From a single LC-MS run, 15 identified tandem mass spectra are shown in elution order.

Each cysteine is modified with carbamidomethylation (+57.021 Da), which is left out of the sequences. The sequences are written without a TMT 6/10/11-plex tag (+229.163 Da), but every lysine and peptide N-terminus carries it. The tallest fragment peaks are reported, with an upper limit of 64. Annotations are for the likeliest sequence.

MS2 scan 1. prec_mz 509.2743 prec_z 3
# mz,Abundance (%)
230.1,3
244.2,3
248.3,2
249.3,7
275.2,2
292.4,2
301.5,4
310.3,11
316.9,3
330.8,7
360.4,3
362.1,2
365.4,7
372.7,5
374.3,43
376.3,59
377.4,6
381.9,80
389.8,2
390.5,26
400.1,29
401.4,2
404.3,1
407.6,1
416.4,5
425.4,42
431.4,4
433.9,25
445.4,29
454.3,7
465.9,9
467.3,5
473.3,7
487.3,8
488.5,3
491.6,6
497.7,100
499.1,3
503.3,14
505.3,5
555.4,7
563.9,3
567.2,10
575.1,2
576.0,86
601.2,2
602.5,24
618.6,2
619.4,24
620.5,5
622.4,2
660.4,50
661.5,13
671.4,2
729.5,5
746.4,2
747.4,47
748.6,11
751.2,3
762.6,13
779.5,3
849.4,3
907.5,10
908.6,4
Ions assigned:
  376.3 y1 +K
  505.3 y2 +E
  619.4 y3 +N
  310.3 y3(2+)
  779.5 y4 +C
  390.5 y4(2+)
  433.9 y5(2+) +S
  563.9 y7(2+) +PY
  660.4 b4
  330.8 b4(2+)
  747.4 b5 +S
  374.3 b5(2+)
  907.5 b6 +C
  454.3 b6(2+)
  576.0 b8(2+) +NE
  487.3 y2-18
  849.4 y5-17
  445.4 b6-18(2+)
  503.3 p-18(3+)
  377.4 y1 iso1
  488.5 y2-18 iso1
  661.5 b4 iso1
  748.6 b5 iso1
  908.6 b6 iso1
ID: GLPYSCNEK (confidence 99%)
Backbone bonds with an ion: 6 of 8; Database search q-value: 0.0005

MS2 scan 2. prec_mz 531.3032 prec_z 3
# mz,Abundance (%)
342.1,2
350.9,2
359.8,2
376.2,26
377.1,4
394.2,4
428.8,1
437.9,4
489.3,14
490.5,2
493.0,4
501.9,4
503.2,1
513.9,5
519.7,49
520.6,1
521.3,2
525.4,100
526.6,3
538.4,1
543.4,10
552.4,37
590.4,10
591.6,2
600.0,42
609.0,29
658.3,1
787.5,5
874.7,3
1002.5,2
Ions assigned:
  376.2 y1 +K
  489.3 y2 +L
  590.4 y3 +T
  658.3 b4
  787.5 b5 +E
  437.9 b6(2+) +S
  1002.5 b7 +Q
  501.9 b7(2+)
  552.4 b8(2+) +T
  609.0 b9(2+) +L
  493.0 b7-18(2+)
  600.0 b9-18(2+)
  543.4 b3 or b8-18(2+)
  377.1 y1 iso1
  490.5 y2 iso1
  591.6 y3 iso1
ID: ELADESQTLK (confidence 99%)
Backbone bonds with an ion: 6 of 9; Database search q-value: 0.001

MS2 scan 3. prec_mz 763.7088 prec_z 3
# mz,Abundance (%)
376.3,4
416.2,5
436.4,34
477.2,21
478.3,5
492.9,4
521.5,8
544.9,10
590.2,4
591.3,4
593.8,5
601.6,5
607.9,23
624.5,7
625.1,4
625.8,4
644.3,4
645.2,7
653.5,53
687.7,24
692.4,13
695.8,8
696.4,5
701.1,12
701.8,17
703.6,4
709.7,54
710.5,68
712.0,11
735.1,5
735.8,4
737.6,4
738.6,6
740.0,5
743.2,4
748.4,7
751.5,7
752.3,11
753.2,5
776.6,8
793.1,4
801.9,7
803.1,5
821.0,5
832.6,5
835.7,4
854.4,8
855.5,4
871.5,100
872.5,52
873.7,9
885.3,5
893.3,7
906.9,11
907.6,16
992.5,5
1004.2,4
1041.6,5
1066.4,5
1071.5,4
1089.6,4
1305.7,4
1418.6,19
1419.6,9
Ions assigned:
  477.2 y4
  687.7 y6 +PI
  871.5 y8 +PS
  436.4 y8(2+)
  492.9 y9(2+) +L
  1041.6 y10 +G
  521.5 y10(2+)
  601.6 y11(2+) +C
  416.2 b1 +W
  544.9 b8(2+)
  1305.7 b10 +CG
  653.5 b10(2+)
  1418.6 b11 +L
  709.7 b11(2+)
  801.9 b13(2+) +PS
  906.9 b15(2+) +PI
  854.4 y8-17
  1071.5 b8-17
  701.1 b11-18(2+)
  478.3 y4 iso1
  855.5 y8-17 iso1
  872.5 y8 iso1
  1419.6 b11 iso1
ID: WSSSPENACGLPSPISTNR (confidence 90%)
Backbone bonds with an ion: 7 of 18; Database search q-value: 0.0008

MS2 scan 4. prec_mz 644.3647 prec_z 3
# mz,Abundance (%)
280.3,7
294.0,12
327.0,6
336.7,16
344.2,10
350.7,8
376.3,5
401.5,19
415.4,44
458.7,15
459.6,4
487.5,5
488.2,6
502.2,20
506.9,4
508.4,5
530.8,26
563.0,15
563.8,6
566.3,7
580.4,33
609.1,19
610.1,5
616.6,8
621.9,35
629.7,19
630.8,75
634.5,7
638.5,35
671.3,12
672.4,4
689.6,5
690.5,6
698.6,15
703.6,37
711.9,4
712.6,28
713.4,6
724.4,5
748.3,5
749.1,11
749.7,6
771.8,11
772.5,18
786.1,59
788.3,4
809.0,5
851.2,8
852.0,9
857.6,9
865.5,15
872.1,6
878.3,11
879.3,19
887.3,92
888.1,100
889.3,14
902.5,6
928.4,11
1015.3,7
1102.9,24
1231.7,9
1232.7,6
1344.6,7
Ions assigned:
  671.3 y4
  772.5 y5 +T
  928.4 y7 +GV
  1231.7 y10 +ESS
  616.6 y10(2+)
  1344.6 y11 +I
  350.7 b2(2+) +KI
  415.4 b3(2+) +E
  458.7 b4(2+) +S
  502.2 b5(2+) +S
  530.8 b6(2+) +G
  580.4 b7(2+) +V
  630.8 b8(2+) +T
  712.6 b9(2+) +Y
  786.1 b10(2+) +F
  879.3 b11(2+) +W
  344.2 y2-17
  621.9 b8-18(2+)
  703.6 b9-18(2+)
  638.5 p-18(3+)
  672.4 y4 iso1
  1232.7 y10 iso1
ID: KIESSGVTYFWR (confidence 99%)
Backbone bonds with an ion: 11 of 11; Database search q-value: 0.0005

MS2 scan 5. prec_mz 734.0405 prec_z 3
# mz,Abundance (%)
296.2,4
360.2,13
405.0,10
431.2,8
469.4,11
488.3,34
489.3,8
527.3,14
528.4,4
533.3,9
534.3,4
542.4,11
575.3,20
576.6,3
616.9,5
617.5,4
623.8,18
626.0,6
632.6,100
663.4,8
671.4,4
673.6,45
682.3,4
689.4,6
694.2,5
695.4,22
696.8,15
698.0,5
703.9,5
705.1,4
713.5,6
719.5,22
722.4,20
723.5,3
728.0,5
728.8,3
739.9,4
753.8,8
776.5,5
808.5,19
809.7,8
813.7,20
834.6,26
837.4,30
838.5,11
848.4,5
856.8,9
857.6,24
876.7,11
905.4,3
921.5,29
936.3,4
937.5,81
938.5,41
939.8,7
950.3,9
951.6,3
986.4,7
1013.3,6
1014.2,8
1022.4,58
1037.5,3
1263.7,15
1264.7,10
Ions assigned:
  360.2 y3 +GQR
  431.2 y4 +A
  488.3 y5 +G
  575.3 y6 +S
  722.4 y7 +F
  837.4 y8 +D
  1037.5 y10 +SL
  1263.7 y12 +PE
  632.6 y12(2+)
  696.8 y13(2+) +E
  753.8 y14(2+) +L
  527.3 b3 +APE
  695.4 b5 +PA
  808.5 b6 +L
  405.0 b6(2+)
  937.5 b7 +E
  469.4 b7(2+)
  626.0 b10(2+) +PES
  682.3 b11(2+) +L
  739.9 b12(2+) +D
  813.7 b13(2+) +F
  856.8 b14(2+) +S
  616.9 b10-18(2+)
  673.6 b11-18(2+)
  876.7 b15-18(2+)
  623.8 y12-17(2+) or y12-18(2+)
  950.3 y18(2+) or y9
  489.3 y5 iso1
  528.4 b3 iso1
  723.5 y7 iso1
  809.7 b6 iso1
  838.5 y8 iso1
  938.5 b7 iso1
  1264.7 y12 iso1
ID: APEPALEPESLDFSGAGQR (confidence 99%)
Backbone bonds with an ion: 12 of 18; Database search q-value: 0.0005

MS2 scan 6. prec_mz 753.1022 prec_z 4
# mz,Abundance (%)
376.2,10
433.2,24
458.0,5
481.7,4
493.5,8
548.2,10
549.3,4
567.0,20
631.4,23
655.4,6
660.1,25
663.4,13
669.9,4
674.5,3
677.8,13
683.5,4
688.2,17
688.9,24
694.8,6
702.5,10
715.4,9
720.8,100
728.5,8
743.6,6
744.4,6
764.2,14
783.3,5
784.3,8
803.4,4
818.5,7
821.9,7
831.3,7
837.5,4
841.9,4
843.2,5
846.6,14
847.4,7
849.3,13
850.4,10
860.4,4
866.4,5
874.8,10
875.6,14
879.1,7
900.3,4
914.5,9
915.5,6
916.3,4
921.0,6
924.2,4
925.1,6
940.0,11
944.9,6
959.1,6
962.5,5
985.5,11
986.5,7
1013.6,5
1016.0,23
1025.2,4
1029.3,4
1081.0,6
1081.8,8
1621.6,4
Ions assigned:
  376.2 y1 +K
  433.2 y2 +G
  548.2 y3 +D
  663.4 y4 +D
  849.3 y6 +EG
  962.5 y7 +L
  846.6 y14(2+)
  874.8 y15(2+) +G
  728.5 b5
  914.5 b6 +W
  985.5 b7 +A
  567.0 b8(2+) +M[Oxidation]
  631.4 b9(2+) +E
  660.1 b10(2+) +G
  1621.6 b13 +GMD
  1081.0 b18(2+)
  702.5 y5-18
  720.8 y5 or b18(3+)
  549.3 y3 iso1
  986.5 b7 iso1
ID: APSENWAM[Oxidation]EGGMDPESLLEGDDGK (confidence 98%)
Backbone bonds with an ion: 13 of 23; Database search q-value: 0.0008

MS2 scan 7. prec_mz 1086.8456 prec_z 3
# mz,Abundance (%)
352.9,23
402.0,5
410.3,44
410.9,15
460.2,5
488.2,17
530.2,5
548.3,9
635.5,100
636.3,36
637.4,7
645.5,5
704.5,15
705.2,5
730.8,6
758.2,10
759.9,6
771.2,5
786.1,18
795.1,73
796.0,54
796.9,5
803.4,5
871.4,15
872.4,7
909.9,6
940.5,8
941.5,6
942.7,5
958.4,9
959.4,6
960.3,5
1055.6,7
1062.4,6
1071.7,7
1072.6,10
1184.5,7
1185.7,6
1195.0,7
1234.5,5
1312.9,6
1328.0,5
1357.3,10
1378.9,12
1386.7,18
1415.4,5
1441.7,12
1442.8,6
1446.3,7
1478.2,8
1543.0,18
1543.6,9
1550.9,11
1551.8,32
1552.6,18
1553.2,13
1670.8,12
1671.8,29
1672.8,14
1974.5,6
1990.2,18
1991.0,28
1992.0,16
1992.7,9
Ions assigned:
  548.3 y4
  704.5 y5 +R
  352.9 y5(2+)
  410.3 y6(2+) +D
  635.5 y10(2+)
  795.1 y13(2+) +FGD
  1195.0 y20(2+)
  488.2 b2 +EE
  758.2 b5 +VGN
  871.4 b6 +I
  958.4 b7 +S
  1071.7 b8 +I
  1184.5 b9 +L
  1312.9 b10 +Q
  1670.8 b13 +END
  1990.2 b16 +FGD
  1543.0 b25(2+)
  786.1 y13-18(2+)
  940.5 b7-18
  460.2 a2
  1441.7 b11 or y12
  872.4 b6 iso1
  959.4 b7 iso1
ID: EEVGNISILQENDFGDFGMDDREIMR (confidence 99%)
Backbone bonds with an ion: 13 of 25; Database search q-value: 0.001

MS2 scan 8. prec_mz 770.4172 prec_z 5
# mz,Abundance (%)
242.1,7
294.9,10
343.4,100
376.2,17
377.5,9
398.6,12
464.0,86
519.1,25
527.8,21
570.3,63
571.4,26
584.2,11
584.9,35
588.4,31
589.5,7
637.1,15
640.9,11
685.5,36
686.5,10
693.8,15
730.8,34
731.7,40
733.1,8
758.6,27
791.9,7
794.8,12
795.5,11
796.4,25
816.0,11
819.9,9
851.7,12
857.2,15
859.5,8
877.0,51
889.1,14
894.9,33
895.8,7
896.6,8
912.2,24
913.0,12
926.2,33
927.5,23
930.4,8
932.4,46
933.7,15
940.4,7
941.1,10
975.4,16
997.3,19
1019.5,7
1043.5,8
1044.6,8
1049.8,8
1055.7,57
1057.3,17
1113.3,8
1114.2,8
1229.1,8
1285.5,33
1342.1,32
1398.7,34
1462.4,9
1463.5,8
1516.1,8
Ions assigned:
  376.2 y1 +K
  588.4 y3 +PD
  294.9 y3(2+)
  685.5 y4 +P
  343.4 y4(2+)
  926.2 y7 +PGS
  464.0 y7(2+)
  527.8 y8(2+) +Q
  640.9 y10(2+) +LL
  733.1 y12(2+) +AI
  570.3 b3 +VLQ
  730.8 b11(2+)
  912.2 b14(2+) +QYA
  940.4 b15(2+) +G
  997.3 b16(2+) +L
  571.4 b3 iso1
  589.5 y3 iso1
  686.5 y4 iso1
ID: VLQPPPEQENVQYAGLDFEAILLQPGSPPDK (confidence 90%)
Backbone bonds with an ion: 12 of 30; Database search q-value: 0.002

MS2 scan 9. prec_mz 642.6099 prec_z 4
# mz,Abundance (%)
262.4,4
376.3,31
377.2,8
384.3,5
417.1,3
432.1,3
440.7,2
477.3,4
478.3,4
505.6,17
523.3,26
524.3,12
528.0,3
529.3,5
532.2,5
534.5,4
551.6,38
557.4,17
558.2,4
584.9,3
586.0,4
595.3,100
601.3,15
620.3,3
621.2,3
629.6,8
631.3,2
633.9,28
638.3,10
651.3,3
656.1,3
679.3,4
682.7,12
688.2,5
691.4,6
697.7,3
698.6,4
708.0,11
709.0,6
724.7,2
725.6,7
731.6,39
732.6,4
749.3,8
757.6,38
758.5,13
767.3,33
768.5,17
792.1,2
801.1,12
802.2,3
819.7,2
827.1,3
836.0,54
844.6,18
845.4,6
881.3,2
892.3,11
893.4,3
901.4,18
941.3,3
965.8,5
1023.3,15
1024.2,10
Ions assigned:
  376.3 y1 +K
  523.3 y2 +F
  638.3 y3 +D
  767.3 y4 +E
  633.9 y9(2+)
  557.4 b3 +DVL
  757.6 b11(2+)
  801.1 b12(2+) +S
  844.6 b13(2+) +S
  901.4 b14(2+) +I
  1023.3 b16(2+) +ED
  620.3 y3-18
  377.2 y1 iso1
  524.3 y2 iso1
  768.5 y4 iso1
ID: DVLSYHIPFLVSSIEDFK (confidence 99%)
Backbone bonds with an ion: 9 of 17; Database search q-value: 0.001

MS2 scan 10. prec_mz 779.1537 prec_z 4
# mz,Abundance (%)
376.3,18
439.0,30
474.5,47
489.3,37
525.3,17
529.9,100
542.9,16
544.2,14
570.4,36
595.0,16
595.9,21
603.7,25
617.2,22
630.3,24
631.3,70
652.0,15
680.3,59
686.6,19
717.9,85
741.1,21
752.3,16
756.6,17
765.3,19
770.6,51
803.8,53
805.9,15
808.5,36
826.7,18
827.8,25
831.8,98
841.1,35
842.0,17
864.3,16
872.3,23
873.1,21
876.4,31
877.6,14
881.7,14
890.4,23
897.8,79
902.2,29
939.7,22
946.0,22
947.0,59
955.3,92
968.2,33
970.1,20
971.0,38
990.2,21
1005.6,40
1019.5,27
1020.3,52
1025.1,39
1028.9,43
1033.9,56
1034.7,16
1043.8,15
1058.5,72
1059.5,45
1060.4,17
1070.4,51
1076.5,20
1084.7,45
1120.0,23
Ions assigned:
  489.3 y4
  617.2 y5 +Q
  890.4 y7 +SW
  1058.5 y9 +PA
  529.9 y9(2+)
  741.1 y12(2+) +QFF
  841.1 y14(2+) +SL
  897.8 y15(2+) +L
  1033.9 y18(2+) +GTN
  1120.0 y20(2+) +AT
  630.3 b4
  876.4 b6 +FV
  881.7 b15(2+)
  955.3 b16(2+) +F
  1028.9 b17(2+) +F
  1059.5 y9 iso1
ID: SEIAFVATGTNLSLQFFPASWQGEQR (confidence 99%)
Backbone bonds with an ion: 12 of 25; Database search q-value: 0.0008

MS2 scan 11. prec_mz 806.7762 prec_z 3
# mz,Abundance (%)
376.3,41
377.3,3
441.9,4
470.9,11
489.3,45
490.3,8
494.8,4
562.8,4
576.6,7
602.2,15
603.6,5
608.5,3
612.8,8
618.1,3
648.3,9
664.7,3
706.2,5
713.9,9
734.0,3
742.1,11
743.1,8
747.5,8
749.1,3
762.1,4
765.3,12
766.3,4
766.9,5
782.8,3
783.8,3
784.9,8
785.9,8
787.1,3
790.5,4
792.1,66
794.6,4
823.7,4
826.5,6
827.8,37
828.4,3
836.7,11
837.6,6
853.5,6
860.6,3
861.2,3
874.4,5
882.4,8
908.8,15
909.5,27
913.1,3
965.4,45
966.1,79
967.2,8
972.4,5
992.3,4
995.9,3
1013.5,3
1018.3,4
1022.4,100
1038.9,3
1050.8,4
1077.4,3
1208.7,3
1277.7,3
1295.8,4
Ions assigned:
  376.3 y1 +K
  489.3 y2 +L
  602.2 y3 +I
  765.3 y4 +Y
  836.7 y5 +A
  790.5 b6
  1077.4 b9 +DDG
  612.8 b10(2+) +F
  648.3 b11(2+) +A
  713.9 b12(2+) +M
  742.1 b13(2+) +G
  792.1 b14(2+) +V
  827.8 b15(2+) +A
  908.8 b16(2+) +Y
  965.4 b17(2+) +I
  1022.4 b18(2+) +L
  377.3 y1 iso1
  490.3 y2 iso1
  766.3 y4 iso1
  837.6 y5 iso1
ID: IGAAFTDDGFAMGVAYILK (confidence 99%)
Backbone bonds with an ion: 11 of 18; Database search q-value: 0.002

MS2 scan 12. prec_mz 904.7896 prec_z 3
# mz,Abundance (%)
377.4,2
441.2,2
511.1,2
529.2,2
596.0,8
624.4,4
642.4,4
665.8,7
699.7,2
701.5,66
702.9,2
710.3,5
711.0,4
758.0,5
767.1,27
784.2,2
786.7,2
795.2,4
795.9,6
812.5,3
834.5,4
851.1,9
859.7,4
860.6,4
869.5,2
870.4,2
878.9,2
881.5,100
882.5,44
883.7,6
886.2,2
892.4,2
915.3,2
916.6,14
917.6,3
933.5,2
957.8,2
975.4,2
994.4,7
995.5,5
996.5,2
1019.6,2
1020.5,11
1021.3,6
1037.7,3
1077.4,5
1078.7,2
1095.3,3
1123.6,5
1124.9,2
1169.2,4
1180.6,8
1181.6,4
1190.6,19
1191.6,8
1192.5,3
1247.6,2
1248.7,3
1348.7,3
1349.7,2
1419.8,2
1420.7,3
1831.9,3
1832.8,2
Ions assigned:
  881.5 y7
  441.2 y7(2+)
  994.4 y8 +L
  1123.6 y9 +E
  1180.6 y10 +G
  834.5 b5
  1020.5 b6 +W
  1190.6 b8 +GI
  596.0 b8(2+)
  1247.6 b9 +G
  1348.7 b10 +T
  1419.8 b11 +A
  710.3 b11(2+)
  767.1 b12(2+) +I
  1831.9 b15 +GEL
  916.6 b15(2+)
  701.5 b11-18(2+)
  758.0 b12-18(2+)
  851.1 b14-18(2+)
  882.5 y7 iso1
  995.5 y8 iso1
  1021.3 b6 iso1
  1181.6 y10 iso1
  1191.6 b8 iso1
  1349.7 b10 iso1
  1832.8 b15 iso1
ID: IEACMWGIGTAIGELPPYFMAR (confidence 99%)
Backbone bonds with an ion: 10 of 21; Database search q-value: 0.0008

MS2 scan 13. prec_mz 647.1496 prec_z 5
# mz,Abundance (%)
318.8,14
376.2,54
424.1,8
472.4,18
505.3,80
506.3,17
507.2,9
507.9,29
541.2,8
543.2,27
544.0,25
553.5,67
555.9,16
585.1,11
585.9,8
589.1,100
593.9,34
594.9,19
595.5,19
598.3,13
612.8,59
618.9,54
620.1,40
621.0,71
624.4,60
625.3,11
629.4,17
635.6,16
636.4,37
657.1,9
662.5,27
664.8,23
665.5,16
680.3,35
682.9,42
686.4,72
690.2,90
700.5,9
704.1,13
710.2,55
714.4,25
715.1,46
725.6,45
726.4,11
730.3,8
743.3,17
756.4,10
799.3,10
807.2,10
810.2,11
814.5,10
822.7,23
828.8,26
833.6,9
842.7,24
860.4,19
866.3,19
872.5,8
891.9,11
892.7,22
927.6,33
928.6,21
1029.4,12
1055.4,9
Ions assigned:
  376.2 y1 +K
  505.3 y2 +E
  636.4 y3 +M
  318.8 y3(2+)
  553.5 y8(2+)
  624.4 y10(2+) +AA
  725.6 y12(2+) +AM
  598.3 b4
  814.5 b6 +SE
  807.2 b15(2+)
  842.7 b16(2+) +A
  891.9 b17(2+) +V
  927.6 b18(2+) +A
  833.6 b16-18(2+)
  506.3 y2 iso1
ID: GVVISEEAATAAVQGAVAMAAPMAGLMEK (confidence 90%)
Backbone bonds with an ion: 11 of 28; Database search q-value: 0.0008

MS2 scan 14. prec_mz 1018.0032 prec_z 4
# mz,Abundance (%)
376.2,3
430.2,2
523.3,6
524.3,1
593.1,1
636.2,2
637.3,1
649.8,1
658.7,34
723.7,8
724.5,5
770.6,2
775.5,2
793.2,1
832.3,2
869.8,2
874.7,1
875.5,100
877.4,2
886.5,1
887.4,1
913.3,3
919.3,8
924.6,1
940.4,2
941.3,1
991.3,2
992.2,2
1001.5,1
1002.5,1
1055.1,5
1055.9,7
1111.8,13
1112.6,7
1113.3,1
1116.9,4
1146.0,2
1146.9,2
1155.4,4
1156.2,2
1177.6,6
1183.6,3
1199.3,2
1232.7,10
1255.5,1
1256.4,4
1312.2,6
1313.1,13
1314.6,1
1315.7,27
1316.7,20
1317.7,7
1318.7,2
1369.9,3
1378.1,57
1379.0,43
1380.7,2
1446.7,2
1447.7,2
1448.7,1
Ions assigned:
  376.2 y1 +K
  523.3 y2 +F
  723.7 y4 +SL
  1315.7 y9
  658.7 y9(2+)
  1446.7 y10 +M
  991.3 b14(2+)
  1055.1 b15(2+) +Q
  1111.8 b16(2+) +L
  1155.4 b17(2+) +S
  1312.2 b20(2+) +SNL
  1378.1 b21(2+) +M
  524.3 y2 iso1
  1316.7 y9 iso1
  1447.7 y10 iso1
ID: FDTVEDFWALYNHIQLSSNLMPGCDYSLFK (confidence 90%)
Backbone bonds with an ion: 9 of 29; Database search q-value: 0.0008

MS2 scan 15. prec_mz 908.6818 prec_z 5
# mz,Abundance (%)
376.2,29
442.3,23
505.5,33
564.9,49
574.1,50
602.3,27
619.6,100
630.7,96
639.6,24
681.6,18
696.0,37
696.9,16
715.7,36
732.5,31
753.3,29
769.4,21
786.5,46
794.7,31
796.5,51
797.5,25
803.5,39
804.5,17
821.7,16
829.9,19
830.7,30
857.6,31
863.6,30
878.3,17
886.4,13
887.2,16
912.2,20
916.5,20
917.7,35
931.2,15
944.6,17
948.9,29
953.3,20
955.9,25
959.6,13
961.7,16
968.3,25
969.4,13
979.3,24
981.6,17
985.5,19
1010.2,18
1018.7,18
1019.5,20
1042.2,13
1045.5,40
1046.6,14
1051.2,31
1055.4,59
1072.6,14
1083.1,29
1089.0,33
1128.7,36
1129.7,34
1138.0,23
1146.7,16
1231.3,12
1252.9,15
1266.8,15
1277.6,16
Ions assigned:
  376.2 y1 +K
  505.5 y2 +E
  619.6 y3 +N
  732.5 y4 +L
  803.5 y5 +A
  630.7 y9(2+)
  794.7 y12(2+) +NLT
  968.3 y15(2+) +YLA
  1018.7 y16(2+) +T
  442.3 b2 +IV
  769.4 b5 +PDD
  1045.5 b7 +FE
  1146.7 b8 +T
  1277.6 b9 +M
  1138.0 b18(2+)
  1252.9 b20(2+) +MV
  916.5 b6 or y6
  1128.7 b18-18(2+) or b8-18
  804.5 y5 iso1
  1046.6 b7 iso1
ID: IVPDDFETMLNSNINDLLMVTYLANLTQSQIALNEK (confidence 90%)
Backbone bonds with an ion: 15 of 35; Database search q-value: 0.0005

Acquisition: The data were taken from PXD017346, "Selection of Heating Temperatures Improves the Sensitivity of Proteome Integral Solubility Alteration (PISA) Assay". Organism of origin: Homo sapiens. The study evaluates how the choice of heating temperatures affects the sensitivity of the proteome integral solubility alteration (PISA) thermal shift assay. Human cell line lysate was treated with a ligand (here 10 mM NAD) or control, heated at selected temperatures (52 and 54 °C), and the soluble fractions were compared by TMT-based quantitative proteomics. Lysates reduced (TCEP), alkylated (iodoacetamide), SP3 on-bead Lys-C/trypsin digestion, TMT labelling, pooling, high-pH reversed-phase fractionation into 24 fractions; LC-MS/MS with FAIMS on Orbitrap Fusion. Protease for the digest: trypsin. Setup: Orbitrap Fusion, CID. Low-resolution MS/MS; allow 0.5 m/z on fragment masses.